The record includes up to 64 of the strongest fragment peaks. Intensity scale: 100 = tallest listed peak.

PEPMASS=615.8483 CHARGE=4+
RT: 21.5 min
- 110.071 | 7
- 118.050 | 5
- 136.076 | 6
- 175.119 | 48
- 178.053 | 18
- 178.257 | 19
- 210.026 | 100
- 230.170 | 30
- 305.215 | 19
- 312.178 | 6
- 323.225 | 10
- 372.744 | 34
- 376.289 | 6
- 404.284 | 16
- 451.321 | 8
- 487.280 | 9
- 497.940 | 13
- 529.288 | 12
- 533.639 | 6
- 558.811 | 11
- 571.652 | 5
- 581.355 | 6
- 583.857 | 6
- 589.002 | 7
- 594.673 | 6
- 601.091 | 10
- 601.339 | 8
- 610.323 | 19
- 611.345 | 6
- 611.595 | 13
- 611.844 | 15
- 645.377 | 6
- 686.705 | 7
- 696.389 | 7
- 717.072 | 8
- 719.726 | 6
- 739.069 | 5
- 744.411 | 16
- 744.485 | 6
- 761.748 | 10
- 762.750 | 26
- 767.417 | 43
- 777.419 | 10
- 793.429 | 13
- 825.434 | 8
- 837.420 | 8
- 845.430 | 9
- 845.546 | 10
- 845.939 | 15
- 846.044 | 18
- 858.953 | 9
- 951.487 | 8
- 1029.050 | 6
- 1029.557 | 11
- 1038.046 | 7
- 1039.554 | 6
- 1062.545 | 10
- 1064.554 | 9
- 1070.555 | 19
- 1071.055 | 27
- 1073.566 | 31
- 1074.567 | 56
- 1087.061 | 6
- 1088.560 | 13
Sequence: (tmtpro)-VYEEK(tmtpro)TENDK(tmtpro)HR
Certainty: high, 99%
Intensity explained: 28%
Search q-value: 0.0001
Taxon: Mus musculus
Observed mass: 2459.364 Da
Stretches of unproven order: Y2-E3, K5-E7, N8-D9
Assignments: y1 at 175.119, y2 at 312.178, y3 at 744.485, y3²⁺ at 372.744, y5²⁺ at 487.280, y9³⁺ at 589.002, y11²⁺ at 1029.050, b1 at 404.284, b3 at 696.389, b4 at 825.434, b7²⁺ at 744.411, b9²⁺ at 858.953, b10³⁺ at 717.072, a1 at 376.289, parent-H2O⁴⁺ at 611.345, parent-NH3⁴⁺ at 611.595, imm H at 110.071, imm Y at 136.076, whole tag at 305.215, parent-NH3⁴⁺ M+1 at 611.844, y11²⁺ M+1 at 1029.557

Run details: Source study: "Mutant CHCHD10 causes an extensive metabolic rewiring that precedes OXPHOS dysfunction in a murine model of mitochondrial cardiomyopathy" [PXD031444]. The biological material was derived from Mus musculus. Experimental condition: material: heart. Protease: trypsin. Instrument: Orbitrap Fusion Lumos, HCD.